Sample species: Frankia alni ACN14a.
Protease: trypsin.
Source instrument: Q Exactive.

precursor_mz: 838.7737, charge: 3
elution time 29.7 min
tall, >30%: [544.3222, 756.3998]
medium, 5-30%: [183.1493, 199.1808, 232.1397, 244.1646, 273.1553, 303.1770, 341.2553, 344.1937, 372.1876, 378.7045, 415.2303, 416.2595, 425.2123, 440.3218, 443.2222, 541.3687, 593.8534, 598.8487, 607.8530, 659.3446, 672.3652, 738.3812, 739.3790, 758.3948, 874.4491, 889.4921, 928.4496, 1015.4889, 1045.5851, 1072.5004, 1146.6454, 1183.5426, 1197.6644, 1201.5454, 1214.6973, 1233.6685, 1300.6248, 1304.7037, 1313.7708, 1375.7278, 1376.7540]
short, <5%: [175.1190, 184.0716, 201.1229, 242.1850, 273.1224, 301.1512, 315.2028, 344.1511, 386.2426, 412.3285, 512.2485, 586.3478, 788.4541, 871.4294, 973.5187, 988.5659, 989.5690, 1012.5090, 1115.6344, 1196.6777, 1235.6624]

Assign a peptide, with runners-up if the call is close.
KIVVTKDETTVVEGSGDPDQIAGR
Confidence: 0.99
Other contenders: -

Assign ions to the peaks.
[(756.3998, "y7"), (544.3222, "y5"), (1072.5004, "y11"), (378.7045, "y7++"), (1201.5454, "y12"), (1300.6248, "y13"), (1214.6973, "b11"), (440.3218, "b4"), (607.8530, "b11++"), (341.2553, "b3"), (928.4496, "y9"), (659.3446, "y6"), (1313.7708, "b12"), (416.2595, "y4"), (1015.4889, "y10"), (598.8487, "b11-H2O++"), (1197.6644, "b11-NH3"), (303.1770, "y3"), (1183.5426, "y12-H2O"), (739.3790, "y7-NH3"), (541.3687, "b5"), (232.1397, "y2"), (738.3812, "y7-H2O"), (871.4294, "y8"), (175.1190, "y1"), (1115.6344, "b10"), (412.3285, "a4"), (242.1850, "b2"), (1196.6777, "b11-H2O"), (201.1229, "internal VT")]
Probable co-eluting peptide: GSGVAASTGVTTTTVAAPK (2+), giving y2 244.1646, b4 301.1512, y3 315.2028, b5 372.1876, y4 386.2426, b6 443.2222, y8 788.4541, y10 988.5659, y11 1045.5851, y13 1233.6685, y14 1304.7037